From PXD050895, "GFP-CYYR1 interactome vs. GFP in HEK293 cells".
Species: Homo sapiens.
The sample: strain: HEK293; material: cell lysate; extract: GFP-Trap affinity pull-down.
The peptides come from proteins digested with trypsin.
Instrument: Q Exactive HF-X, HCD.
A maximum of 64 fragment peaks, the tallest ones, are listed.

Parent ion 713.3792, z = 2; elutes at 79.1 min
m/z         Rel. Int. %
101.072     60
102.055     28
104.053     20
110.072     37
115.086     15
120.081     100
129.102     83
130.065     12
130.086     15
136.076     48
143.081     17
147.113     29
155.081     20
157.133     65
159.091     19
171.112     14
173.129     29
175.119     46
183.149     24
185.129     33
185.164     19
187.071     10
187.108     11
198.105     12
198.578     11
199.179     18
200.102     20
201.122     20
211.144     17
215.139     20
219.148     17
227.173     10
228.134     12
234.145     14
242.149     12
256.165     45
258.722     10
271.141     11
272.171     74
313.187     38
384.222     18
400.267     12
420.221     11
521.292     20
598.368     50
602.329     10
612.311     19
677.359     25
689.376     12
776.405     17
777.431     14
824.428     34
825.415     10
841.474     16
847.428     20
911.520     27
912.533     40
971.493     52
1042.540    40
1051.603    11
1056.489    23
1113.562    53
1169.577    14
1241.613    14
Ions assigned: {"a2": 101.072, "Imm-M": 104.053, "Imm-F": 120.081, "y1-H2O": 129.102, "y1-NH3": 130.086, "y1": 147.113, "b3": 200.102, "int. GAI": 242.149, "int. AIA": 256.165, "b4": 313.187, "b5": 384.222, "y9": 1042.540, "y10": 1113.562}
Best hit: AGAIASRMSFSSLK - strong
Molecular formula: C61H104N18O19S; Mass error: -0.5 ppm; Protein: Merlin (NF2, P35240); Position in protein: 2-15; Organism: Homo sapiens; Precursor neutral mass: 1424.744 Da